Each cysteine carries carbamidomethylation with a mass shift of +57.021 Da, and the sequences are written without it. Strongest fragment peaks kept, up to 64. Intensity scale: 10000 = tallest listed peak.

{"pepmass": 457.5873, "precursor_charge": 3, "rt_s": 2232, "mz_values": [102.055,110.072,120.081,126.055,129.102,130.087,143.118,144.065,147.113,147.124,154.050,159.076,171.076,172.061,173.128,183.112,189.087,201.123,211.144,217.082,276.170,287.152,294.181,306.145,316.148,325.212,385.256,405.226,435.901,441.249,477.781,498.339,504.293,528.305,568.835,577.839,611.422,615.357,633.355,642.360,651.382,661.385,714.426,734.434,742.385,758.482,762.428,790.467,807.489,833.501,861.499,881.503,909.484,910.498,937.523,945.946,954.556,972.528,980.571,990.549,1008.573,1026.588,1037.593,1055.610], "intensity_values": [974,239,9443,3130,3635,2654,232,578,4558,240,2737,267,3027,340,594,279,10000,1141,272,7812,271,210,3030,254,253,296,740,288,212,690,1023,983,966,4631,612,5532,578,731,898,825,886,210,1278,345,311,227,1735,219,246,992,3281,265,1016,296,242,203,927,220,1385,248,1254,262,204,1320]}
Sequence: SEVTFRPLFFK
Estimated confidence: confident
Calculated monoisotopic mass: 1369.7394 Da
Mass error: +0.5 ppm
Bonds covered: 9 of 10
From protein: HEAT repeat-containing protein 1 (HEATR1, Q9H583)
Organism: Homo sapiens
Stretches of unproven order: P7-L8
Explained peaks:
a2+	189.087
F immonium	120.081
b2+	217.082
y9++	577.839
y8++	528.305
y1+	147.113
y1-H2O+	129.102
y2+	294.181
y1-NH3+	130.087
y8+	1055.610
int VT	201.123
y7++	477.781
E immonium	102.055
int VTFR	504.293
y7+	954.556
y10-H2O++	633.355
y5+	651.382
y10++	642.360
y3+	441.249
y9-H2O++	568.835
int VT-CO	173.128
int TFR	405.226
int VT-H2O	183.112
int PL	211.144
y2-H2O+	276.170
b3+	316.148
y6+	807.489
y7-NH3+	937.523
y6-NH3+	790.467
y8-H2O+	1037.593

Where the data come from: The specimen is from Homo sapiens. Fragmentation used: HCD.